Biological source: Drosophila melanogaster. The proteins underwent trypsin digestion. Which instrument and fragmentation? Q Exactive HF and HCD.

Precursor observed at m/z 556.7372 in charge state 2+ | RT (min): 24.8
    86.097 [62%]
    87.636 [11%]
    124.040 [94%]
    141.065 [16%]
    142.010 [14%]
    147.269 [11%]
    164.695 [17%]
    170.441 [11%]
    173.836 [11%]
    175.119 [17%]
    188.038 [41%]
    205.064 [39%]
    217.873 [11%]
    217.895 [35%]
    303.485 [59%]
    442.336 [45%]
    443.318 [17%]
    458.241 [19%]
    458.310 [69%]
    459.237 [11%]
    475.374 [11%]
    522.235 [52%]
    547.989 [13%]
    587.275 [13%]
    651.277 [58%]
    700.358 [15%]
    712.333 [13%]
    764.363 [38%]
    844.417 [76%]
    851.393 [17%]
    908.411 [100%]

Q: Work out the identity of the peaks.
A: y1 175.119; y4 522.235; y5 651.277; y6 764.363; y7 851.393; y8 908.411; b2 205.064; y5-CH4SO 587.275; y8-CH4SO 844.417; b2-CH4SO 141.065; Imm-L/I 86.097

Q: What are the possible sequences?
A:
* GM[Oxidation]GSLEAM[Oxidation]ER - 99%

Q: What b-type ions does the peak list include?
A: b2.